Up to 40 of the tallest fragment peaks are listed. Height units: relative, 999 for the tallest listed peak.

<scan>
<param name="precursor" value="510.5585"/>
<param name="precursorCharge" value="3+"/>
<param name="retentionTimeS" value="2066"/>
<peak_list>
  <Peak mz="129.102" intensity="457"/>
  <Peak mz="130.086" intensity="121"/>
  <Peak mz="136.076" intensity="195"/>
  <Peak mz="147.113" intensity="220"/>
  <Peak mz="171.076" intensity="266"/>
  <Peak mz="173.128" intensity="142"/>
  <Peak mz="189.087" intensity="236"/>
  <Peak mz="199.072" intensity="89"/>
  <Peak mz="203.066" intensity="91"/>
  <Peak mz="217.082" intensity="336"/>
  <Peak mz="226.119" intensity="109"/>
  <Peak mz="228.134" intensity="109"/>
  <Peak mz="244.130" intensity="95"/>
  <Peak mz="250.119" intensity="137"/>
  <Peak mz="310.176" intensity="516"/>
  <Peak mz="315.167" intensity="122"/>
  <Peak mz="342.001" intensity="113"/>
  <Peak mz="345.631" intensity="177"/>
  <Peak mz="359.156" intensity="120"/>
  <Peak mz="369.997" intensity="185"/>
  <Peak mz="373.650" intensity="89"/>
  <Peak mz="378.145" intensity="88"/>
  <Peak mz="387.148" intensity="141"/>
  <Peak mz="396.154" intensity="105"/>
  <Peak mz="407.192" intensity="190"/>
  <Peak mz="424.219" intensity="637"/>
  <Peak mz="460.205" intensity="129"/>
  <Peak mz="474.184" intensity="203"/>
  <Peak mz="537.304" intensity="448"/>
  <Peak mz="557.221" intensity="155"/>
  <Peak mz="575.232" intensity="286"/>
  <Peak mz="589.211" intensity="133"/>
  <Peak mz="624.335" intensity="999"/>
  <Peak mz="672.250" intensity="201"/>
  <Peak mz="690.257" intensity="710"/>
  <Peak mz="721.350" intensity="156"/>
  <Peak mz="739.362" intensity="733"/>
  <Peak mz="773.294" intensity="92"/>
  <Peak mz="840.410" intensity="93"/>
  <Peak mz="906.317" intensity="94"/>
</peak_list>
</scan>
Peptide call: TDKDDDTDSLNYK - very high
Modifications: none | Formula: C62H96N16O29 | Calculated mass: 1528.6529 Da | Backbone bonds with an ion: 10 of 12 | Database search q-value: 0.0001 | Precursor neutral mass: 1528.654 Da | Residues whose order the peaks leave open: T1-D2, K3-D4
Assigned peaks: y5 (624.34), y6 (739.36), b6 (690.26), y3 (424.22), y2 (310.18), y1-H2O (129.10), y4 (537.30), b2 (217.08), b5 (575.23), a2 (189.09), y1 (147.11), internal DKDD (474.18), b6-H2O (672.25), Y immonium (136.08), y3-NH3 (407.19), b6++ (345.63), y6-H2O (721.35), b5-H2O (557.22), b7-H2O++ (387.15), b4 (460.21), internal SLN (315.17), y1-NH3 (130.09), internal DKD (359.16), internal LN (228.13), b7++ (396.15), internal DK (244.13), y7 (840.41), b7-H2O (773.29), internal DS (203.07), b2-H2O (199.07)

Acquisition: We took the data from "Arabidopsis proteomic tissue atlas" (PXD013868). This sample is of Arabidopsis thaliana origin. The proteins were cleaved with trypsin. Instrument used: Q Exactive HF. Fragmentation used: HCD.